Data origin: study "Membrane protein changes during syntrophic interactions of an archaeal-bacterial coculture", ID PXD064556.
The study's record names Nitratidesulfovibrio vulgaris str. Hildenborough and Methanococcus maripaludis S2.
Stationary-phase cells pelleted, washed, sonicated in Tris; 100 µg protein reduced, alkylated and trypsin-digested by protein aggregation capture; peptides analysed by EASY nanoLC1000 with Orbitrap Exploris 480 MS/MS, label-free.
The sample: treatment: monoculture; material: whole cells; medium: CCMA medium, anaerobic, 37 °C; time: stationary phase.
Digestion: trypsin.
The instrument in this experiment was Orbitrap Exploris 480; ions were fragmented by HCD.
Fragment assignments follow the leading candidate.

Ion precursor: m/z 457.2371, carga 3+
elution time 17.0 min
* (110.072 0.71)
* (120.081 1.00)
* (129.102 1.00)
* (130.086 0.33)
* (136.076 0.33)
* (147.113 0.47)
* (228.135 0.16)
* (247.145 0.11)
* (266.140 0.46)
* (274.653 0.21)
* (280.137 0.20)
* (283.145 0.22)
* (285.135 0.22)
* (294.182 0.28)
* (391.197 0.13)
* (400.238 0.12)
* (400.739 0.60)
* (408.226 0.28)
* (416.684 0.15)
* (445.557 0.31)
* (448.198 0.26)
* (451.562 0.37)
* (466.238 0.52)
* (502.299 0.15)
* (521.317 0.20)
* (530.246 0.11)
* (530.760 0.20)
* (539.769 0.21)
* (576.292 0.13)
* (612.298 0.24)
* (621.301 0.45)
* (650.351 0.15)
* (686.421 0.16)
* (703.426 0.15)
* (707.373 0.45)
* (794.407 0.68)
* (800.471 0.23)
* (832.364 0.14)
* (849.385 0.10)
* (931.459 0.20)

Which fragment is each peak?
147.113 [y1 +K] | 294.182 [y2 +F] | 408.226 [y3 +N] | 521.317 [y4 +I] | 650.351 [y5 +E] | 707.373 [y6 +G] | 794.407 [y7 +S] | 931.459 [y8 +H] | 466.238 [y8++] | 539.769 [y9++ +F] | 621.301 [y10++ +Y] | 576.292 [b4] | 849.385 [b7 +SGE] | 612.298 [b10++ +INF] | 129.102 [y1-H2O] | 130.086 [y1-NH3] | 391.197 [y3-NH3] | 530.760 [y9-H2O++] | 280.137 [b4-NH3++] | 832.364 [b7-NH3] | 416.684 [b7-NH3++] | 530.246 [b9-NH3++] | 451.562 [precursor-NH3+++] | 228.135 [IN internal] | 285.135 [FH internal] | 448.198 [YFH internal] | 110.072 [Imm-H] | 120.081 [Imm-F] | 136.076 [Imm-Y]

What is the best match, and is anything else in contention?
{"KYFHSGEINFK": "99%"}

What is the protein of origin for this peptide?
Phosphoglucomutase/phosphomannomutase (manB, Q6LXH9, Methanococcus maripaludis), residues 355 to 365.

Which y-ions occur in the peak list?
y1, y2, y3, y4, y5, y6, y7, y8, y9 and y10.

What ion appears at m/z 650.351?
m/z 650.351 corresponds to y5, i.e. the last 5 residues (EINFK), charge 1+.